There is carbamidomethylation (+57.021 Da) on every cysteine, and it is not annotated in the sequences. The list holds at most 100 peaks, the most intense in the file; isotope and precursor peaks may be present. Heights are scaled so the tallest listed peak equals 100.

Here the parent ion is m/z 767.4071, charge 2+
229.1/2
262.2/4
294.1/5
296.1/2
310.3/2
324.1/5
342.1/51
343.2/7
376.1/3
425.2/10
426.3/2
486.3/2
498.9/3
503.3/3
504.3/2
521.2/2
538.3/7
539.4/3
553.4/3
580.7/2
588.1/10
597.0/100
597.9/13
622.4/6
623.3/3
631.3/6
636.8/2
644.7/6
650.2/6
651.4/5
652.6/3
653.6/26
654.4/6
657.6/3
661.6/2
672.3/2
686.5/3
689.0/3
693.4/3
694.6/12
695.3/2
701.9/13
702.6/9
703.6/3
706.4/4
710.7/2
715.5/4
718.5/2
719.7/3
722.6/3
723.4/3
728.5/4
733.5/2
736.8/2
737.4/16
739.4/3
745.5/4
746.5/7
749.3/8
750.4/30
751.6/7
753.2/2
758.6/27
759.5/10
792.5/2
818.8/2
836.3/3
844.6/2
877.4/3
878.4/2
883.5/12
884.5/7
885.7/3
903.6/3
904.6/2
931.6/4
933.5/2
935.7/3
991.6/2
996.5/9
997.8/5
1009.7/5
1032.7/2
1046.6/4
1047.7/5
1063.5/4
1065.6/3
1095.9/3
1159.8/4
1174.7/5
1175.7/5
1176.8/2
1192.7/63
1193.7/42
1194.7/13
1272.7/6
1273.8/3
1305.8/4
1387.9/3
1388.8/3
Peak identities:
y2: 262.2
y4: 503.3
y5: 631.3
y7: 883.5
y8: 996.5
y10: 1192.7
y10++: 597.0
y11: 1305.8
y11++: 653.6
y12++: 701.9
b2: 229.1
b3: 342.1
b5: 538.3
b8: 903.6
b11: 1272.7
b12: 1387.9
b12++: 694.6
y4-NH3: 486.3
y6-H2O: 750.4
y10-H2O: 1174.7
y10-H2O++: 588.1
b3-H2O: 324.1
parent-H2O++: 758.6
b5 13C: 539.4
y7 13C: 884.5
y10 13C: 1193.7
b11 13C: 1273.8
b12 13C: 1388.8
ID: MPIPVLDHQQIDK
Confidence in the match: confident, 99%
Modified residues: none
Elemental formula: C68H112N18O20S
Precursor error: -1.6 ppm
Share of listed intensity explained: 61%
Protein: Phytanoyl-CoA dioxygenase (Tb09.160.5320, Q38EL9)
Observed mass: 1532.800 Da

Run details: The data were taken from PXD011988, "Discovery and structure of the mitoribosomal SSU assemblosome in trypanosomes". The biological source of the sample is Trypanosoma brucei brucei TREU927. Reduction (TCEP), alkylation (iodoacetamide), Lys-C and trypsin digestion, Sep-Pak tC18 cleanup; LC-MS/MS on LTQ Orbitrap Elite, 120,000 resolution MS1, ion trap fragmentation. The sample: strain: TREU927; material: affinity-purified mitoribosomal small subunit assembly intermediate. The proteins underwent trypsin digestion. Run on LTQ Orbitrap Elite. MS2 resolution: low (0.5 m/z tolerance).